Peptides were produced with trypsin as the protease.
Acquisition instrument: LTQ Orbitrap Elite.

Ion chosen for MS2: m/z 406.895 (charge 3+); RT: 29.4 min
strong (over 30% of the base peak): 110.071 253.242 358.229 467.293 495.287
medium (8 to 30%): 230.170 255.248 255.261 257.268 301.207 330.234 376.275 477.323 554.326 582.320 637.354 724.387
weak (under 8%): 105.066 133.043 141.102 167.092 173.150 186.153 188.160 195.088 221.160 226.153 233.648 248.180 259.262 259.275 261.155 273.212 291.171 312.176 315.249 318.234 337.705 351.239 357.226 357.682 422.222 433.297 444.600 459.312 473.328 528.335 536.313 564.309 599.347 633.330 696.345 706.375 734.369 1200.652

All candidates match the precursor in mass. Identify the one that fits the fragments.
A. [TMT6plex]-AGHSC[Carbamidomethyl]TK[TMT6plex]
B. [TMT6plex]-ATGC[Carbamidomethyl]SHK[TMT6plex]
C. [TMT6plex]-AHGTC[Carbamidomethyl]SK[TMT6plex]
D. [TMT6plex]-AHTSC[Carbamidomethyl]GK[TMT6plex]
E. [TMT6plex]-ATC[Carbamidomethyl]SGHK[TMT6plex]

Chosen: A ([TMT6plex]-AGHSC[Carbamidomethyl]TK[TMT6plex]). Matching b and y ions: 8 for A, 2 for B, 5 for C, 3 for D and 2 for E.

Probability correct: 99%
Identified fragments: 376.275: y1, 477.323: y2, 637.354: y3, 724.387: y4, 301.207: b1, 358.229: b2, 495.287: b3, 582.320: b4, 459.312: y2-H2O, 706.375: y4-H2O, 422.222: y5-H2O^2, 564.309: b4-H2O, 273.212: a1, 330.234: a2, 467.293: a3, 554.326: a4, 167.092: GH-CO internal, 195.088: GH internal, 110.071: imm(H), 133.043: imm(C(cam)), 230.170: intact tag